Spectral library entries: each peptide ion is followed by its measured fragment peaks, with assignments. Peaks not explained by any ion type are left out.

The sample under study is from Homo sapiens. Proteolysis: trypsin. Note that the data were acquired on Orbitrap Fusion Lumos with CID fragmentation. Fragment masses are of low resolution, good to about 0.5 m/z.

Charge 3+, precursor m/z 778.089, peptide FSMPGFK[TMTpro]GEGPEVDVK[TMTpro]
> Masse 451.30, Int. 193 [y1]
> Masse 550.39, Int. 83 [y2]
> Masse 643.36, Int. 71 [b9^2]
> Masse 656.46, Int. 1000 [y13^3]
> Masse 665.35, Int. 206 [y3]
> Masse 666.17, Int. 37 [y3 13C]
> Masse 700.16, Int. 194 [y14^3]
> Masse 764.49, Int. 65 [y4]
> Masse 833.44, Int. 63 [y10^2]
> Masse 834.66, Int. 124 [b13^2]
> Masse 893.57, Int. 24 [y5]
> Masse 935.66, Int. 32 [y12^2]
> Masse 941.42, Int. 60 [b15^2]
> Masse 984.18, Int. 139 [y13^2]
> Masse 990.59, Int. 48 [y6]
> Masse 1047.59, Int. 134 [y7]
> Masse 1048.69, Int. 30 [y7 13C]
> Masse 1099.59, Int. 30 [b7]
> Masse 1233.65, Int. 34 [y9]
> Masse 1285.65, Int. 46 [b9]
Conf.: confident

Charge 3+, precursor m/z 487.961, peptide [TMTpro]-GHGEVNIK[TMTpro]
> Masse 343.24, Int. 349 [b4^2]
> Masse 392.83, Int. 543 [b5^2]
> Masse 449.91, Int. 1000 [b6^2]
> Masse 451.29, Int. 772 [y1]
> Masse 452.28, Int. 87 [y1 13C]
> Masse 499.28, Int. 77 [b2]
> Masse 506.39, Int. 681 [b7^2]
> Masse 564.36, Int. 182 [y2]
> Masse 565.32, Int. 35 [y2 13C]
> Masse 678.43, Int. 322 [y3]
> Masse 679.39, Int. 65 [y3 13C]
> Masse 685.33, Int. 54 [b4]
> Masse 686.27, Int. 14 [b4 13C]
> Masse 777.52, Int. 52 [y4]
> Masse 778.48, Int. 13 [y4 13C]
> Masse 784.39, Int. 40 [b5]
Conf.: confident

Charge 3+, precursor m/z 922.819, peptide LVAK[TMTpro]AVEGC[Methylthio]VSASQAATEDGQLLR
> Masse 401.30, Int. 92 [y3]
> Masse 586.43, Int. 125 [y5]
> Masse 611.40, Int. 55 [b9^2]
> Masse 701.40, Int. 238 [y6]
> Masse 702.41, Int. 54 [y6 13C]
> Masse 783.42, Int. 75 [b13^2]
> Masse 830.47, Int. 128 [y7]
> Masse 831.46, Int. 48 [y7 13C]
> Masse 847.42, Int. 120 [b14^2]
> Masse 883.10, Int. 388 [b15^2]
> Masse 886.49, Int. 46 [b6]
> Masse 931.47, Int. 182 [y8]
> Masse 932.48, Int. 87 [y8 13C]
> Masse 969.23, Int. 106 [b17^2]
> Masse 984.60, Int. 86 [y9-18]
> Masse 1002.56, Int. 196 [y9]
> Masse 1003.60, Int. 67 [y9 13C]
> Masse 1015.70, Int. 46 [b7]
> Masse 1024.64, Int. 128 [b18-18^2]
> Masse 1033.72, Int. 188 [b18^2]
> Masse 1073.57, Int. 203 [y10]
> Masse 1074.57, Int. 57 [y10 13C]
> Masse 1091.20, Int. 159 [b19^2]
> Masse 1119.69, Int. 56 [b20^2]
> Masse 1183.78, Int. 367 [b21^2]
> Masse 1201.58, Int. 70 [y11]
> Masse 1240.05, Int. 170 [b22^2]
> Masse 1287.89, Int. 155 [b23-18^2]
> Masse 1296.92, Int. 1000 [b23^2]
> Masse 1320.71, Int. 64 [b10]
> Masse 1446.70, Int. 42 [y14]
Conf.: confident

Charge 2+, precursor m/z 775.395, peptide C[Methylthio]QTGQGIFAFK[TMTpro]
> Masse 451.37, Int. 590 [y1]
> Masse 564.23, Int. 132 [b5]
> Masse 586.23, Int. 74 [y8^2]
> Masse 598.40, Int. 460 [y2]
> Masse 603.21, Int. 68 [b6-18]
> Masse 621.31, Int. 62 [b6]
> Masse 669.44, Int. 347 [y3]
> Masse 716.30, Int. 175 [b7-18]
> Masse 734.25, Int. 260 [b7]
> Masse 766.33, Int. 496 [p-18^2]
> Masse 816.45, Int. 1000 [y4]
> Masse 863.32, Int. 122 [b8-18]
> Masse 881.31, Int. 172 [b8]
> Masse 929.58, Int. 64 [y5]
> Masse 934.29, Int. 127 [b9-18]
> Masse 952.36, Int. 204 [b9]
> Masse 986.60, Int. 210 [y6]
> Masse 987.50, Int. 87 [y6 13C]
> Masse 1081.52, Int. 105 [b10-18]
> Masse 1099.46, Int. 148 [b10]
> Masse 1171.52, Int. 61 [y8]
Conf.: confident